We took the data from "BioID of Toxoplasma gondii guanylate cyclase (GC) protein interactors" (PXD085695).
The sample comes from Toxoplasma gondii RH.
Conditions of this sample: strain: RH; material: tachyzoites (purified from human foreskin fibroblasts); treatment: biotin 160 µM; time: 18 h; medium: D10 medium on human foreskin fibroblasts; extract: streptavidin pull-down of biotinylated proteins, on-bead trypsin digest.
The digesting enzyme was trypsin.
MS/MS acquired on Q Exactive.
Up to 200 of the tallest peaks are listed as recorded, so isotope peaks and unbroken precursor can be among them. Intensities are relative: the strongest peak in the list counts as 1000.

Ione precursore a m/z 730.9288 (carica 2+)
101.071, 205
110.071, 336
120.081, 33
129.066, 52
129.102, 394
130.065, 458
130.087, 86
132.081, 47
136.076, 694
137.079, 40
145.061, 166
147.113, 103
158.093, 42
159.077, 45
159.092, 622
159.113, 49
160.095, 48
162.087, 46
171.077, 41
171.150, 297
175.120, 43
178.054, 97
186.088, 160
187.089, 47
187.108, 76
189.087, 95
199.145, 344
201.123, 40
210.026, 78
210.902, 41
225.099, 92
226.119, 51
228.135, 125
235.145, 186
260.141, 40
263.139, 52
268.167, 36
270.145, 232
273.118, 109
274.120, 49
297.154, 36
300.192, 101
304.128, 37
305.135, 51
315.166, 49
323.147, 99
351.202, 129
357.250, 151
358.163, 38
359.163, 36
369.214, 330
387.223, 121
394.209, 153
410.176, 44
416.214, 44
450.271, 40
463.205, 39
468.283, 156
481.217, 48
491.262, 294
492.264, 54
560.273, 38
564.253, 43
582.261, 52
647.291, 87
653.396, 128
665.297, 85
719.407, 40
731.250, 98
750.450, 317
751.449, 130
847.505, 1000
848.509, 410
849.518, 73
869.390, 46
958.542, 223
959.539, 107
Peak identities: 147.113 = y1 +K, 357.250 = y3 +PL, 653.396 = y6 +PAQ, 750.450 = y7 +P, 847.505 = y8 +P, 199.145 = b2 +VV, 300.192 = b3 +T, 387.223 = b4 +S, 129.102 = y1-H2O, 130.087 = y1-NH3, 369.214 = b4-H2O, 468.283 = b5-H2O, 958.542 = b10-H2O, 171.150 = a2, 297.154 = PAQ internal, 315.166 = SVQ internal, 394.209 = PPAQ internal, 416.214 = TSVQ internal, 491.262 = PPPAQ internal, 101.071 = imm. Q, 492.264 = PPPAQ internal+i, 751.449 = y7+i, 848.509 = y8+i, 849.518 = y8+2i, 959.539 = b10-H2O+i
Rank 1: VVTSVQPPPAQPLK (prob. 98%)
PTMs: none; Molecular formula: C67H113N17O19; Calculated monoisotopic mass: 1459.8399 Da; Precursor mass error: +2.2 ppm; Matched intensity: 49%; Cleavages seen: 8 of 13; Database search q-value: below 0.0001; Order taken from the database: V5-Q6, P9-Q11, P12-L13